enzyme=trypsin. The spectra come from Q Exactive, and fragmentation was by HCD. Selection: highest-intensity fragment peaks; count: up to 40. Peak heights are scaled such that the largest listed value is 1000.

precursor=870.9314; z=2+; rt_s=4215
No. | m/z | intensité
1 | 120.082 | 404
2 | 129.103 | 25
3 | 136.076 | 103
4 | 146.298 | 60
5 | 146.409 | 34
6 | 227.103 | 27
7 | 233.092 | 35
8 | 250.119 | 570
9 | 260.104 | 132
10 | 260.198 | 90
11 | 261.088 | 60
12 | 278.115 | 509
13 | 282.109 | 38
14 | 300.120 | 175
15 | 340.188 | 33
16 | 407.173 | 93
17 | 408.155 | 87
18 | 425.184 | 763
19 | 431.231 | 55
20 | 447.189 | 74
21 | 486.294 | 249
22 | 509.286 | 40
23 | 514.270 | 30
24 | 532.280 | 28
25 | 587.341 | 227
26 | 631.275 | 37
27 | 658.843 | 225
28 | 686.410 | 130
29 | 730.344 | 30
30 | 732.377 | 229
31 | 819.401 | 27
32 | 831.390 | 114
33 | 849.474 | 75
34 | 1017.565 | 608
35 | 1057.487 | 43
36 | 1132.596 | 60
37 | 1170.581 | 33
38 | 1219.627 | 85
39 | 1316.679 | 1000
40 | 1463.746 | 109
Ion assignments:
* 260.198 = y2
* 486.294 = y4
* 587.341 = y5
* 686.410 = y6
* 849.474 = y7
* 1017.565 = y9
* 509.286 = y9^2+
* 1132.596 = y10
* 1219.627 = y11
* 1316.679 = y12
* 658.843 = y12^2+
* 1463.746 = y13
* 732.377 = y13^2+
* 278.115 = b2
* 425.184 = b3
* 129.103 = y1-18
* 260.104 = b2-18
* 261.088 = b2-17
* 407.173 = b3-18
* 408.155 = b3-17
* 250.119 = a2
* 227.103 = internal-PE
* 282.109 = internal-PSD-18
* 300.120 = internal-PSD
* 340.188 = internal-PEI
* 431.231 = internal-PAYV
* 447.189 = internal-FPSD
* 532.280 = internal-PAYVT
* 631.275 = internal-PSDPAY
* 120.082 = immonium F
* 136.076 = immonium Y
Plausible peptides:
1. NYFPSDPAYVTPEIK, 99%
Chemical formula: C82H117N17O25 | Calculated mass: 1739.8407 Da | Explained intensity: 94% | Bonds covered: 10 of 14 | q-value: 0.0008 | Neutral mass: 1739.848 Da | Order not fixed by the main ion series: N1-Y2, P7-A8, P12-E13, I14-K15